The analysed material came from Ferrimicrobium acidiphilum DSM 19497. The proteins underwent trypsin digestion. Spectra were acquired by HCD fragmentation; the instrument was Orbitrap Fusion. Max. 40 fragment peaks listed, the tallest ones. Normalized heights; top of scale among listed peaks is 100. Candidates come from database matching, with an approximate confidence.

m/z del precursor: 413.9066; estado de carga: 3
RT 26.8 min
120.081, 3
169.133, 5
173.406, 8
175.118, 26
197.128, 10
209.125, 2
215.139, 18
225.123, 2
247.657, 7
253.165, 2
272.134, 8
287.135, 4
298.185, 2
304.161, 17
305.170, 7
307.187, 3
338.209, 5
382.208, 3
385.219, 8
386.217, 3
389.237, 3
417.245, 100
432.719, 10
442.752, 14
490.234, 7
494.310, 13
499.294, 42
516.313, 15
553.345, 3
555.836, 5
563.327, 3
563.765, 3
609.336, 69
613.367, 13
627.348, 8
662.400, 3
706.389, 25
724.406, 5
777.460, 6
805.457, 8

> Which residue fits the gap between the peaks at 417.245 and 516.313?
The residue mass of valine (V) is 99.068, which matches the gap of 99.068.

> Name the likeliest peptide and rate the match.
EILRDPVIQ[Deamidated]R
Certainty: 0.99
Could also be: none

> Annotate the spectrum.
175.118 → y1
304.161 → y2
417.245 → y3
209.125 → y3(2+)
516.313 → y4
613.367 → y5
307.187 → y5(2+)
442.752 → y7(2+)
499.294 → y8(2+)
555.836 → y9(2+)
627.348 → b5
724.406 → b6
287.135 → y2-NH3
225.123 → b2-H2O
338.209 → b3-H2O
494.310 → b4-H2O
247.657 → b4-H2O(2+)
609.336 → b5-H2O
305.170 → b5-H2O(2+)
706.389 → b6-H2O
805.457 → b7-H2O
215.139 → a2
169.133 → int PV-CO
197.128 → int PV
272.134 → int RD
385.219 → int LRD

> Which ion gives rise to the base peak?
m/z 417.245 is assigned as y3, that is, the last 3 residues (IQR), charge 1+.

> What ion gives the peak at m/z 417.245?
Ion y3 is the peak at m/z 417.245: the last 3 residues (IQR), charge 1+.